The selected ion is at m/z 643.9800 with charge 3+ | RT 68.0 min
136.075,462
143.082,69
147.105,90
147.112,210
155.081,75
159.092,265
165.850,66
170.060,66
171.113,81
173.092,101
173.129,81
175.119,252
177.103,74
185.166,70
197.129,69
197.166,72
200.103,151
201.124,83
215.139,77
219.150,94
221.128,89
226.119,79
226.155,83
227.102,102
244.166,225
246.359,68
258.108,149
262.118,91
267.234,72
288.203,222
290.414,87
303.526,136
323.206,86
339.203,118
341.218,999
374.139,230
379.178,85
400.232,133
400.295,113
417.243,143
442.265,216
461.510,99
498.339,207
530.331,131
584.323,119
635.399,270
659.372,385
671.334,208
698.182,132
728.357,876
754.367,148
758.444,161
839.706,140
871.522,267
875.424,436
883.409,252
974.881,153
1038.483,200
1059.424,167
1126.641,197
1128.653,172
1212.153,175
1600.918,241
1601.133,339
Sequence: WPLQGWDATFGGGDTPPK - highly likely, 90%
Modifications: none | Molecular formula: C90H124N22O26 | Intensity explained: 36% | Order taken from the database: W1-D7, A8-T9, G12-D14
Fragment ions: 147.112 (y1 +K), 244.166 (y2 +P), 341.218 (y3 +P), 171.113 (y3²⁺), 442.265 (y4 +T), 671.334 (y7 +GGD), 728.357 (y8 +G), 875.424 (y9 +F), 883.409 (b7), 226.155 (y2-H2O), 323.206 (y3-H2O), 262.118 (FGG internal), 339.203 (PLQ internal), 159.092 (immonium W)

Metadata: The sample originates from Schistosoma mansoni. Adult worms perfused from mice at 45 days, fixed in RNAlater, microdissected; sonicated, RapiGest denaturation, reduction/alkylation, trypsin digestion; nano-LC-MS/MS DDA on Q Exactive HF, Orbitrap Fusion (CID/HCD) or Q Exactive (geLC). Sample conditions: material: esophageal fragment; time: adult, 45 days after mouse infection. For digestion, trypsin was used.